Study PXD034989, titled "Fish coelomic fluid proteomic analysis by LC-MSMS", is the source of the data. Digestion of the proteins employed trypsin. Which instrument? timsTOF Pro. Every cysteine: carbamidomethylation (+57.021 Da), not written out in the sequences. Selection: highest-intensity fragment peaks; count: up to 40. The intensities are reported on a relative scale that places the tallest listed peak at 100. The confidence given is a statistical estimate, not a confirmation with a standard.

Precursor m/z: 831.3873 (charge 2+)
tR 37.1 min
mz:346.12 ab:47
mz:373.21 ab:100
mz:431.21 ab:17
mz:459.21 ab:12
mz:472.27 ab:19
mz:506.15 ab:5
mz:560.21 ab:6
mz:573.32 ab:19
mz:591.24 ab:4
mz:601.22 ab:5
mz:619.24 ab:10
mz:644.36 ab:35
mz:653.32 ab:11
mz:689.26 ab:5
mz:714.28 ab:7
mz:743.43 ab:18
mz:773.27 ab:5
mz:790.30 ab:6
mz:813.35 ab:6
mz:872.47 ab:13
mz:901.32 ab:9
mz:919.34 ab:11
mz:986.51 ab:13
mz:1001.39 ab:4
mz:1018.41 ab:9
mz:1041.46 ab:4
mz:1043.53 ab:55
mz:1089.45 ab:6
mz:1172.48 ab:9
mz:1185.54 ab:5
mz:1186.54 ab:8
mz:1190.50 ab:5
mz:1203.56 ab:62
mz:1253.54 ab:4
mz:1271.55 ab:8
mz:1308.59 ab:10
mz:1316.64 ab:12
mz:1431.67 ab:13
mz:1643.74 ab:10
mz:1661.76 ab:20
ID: TEDLCGNEVATVPEK
Probability correct: 0.99
Modifications: only the fixed ones | Bonds covered: 11 of 14 | Stretches of unproven order: T1-E2, P13-K15
Interpreted peaks: b3 346.12; y3 373.21; a4 431.21; b4 459.21; y4 472.27; y5 573.32; a5 591.24; b5-H2O 601.22; b5 619.24; y6 644.36; y7 743.43; b7-NH3 773.27; b7 790.30; y8 872.47; b8 919.34; y9 986.51; b9-NH3 1001.39; b9 1018.41; y10 1043.53; b10 1089.45; b11-H2O 1172.48; y11-H2O 1185.54; y11-NH3 1186.54; b11 1190.50; y11 1203.56; b12-H2O 1271.55; y12 1316.64; y13 1431.67; parent 1661.76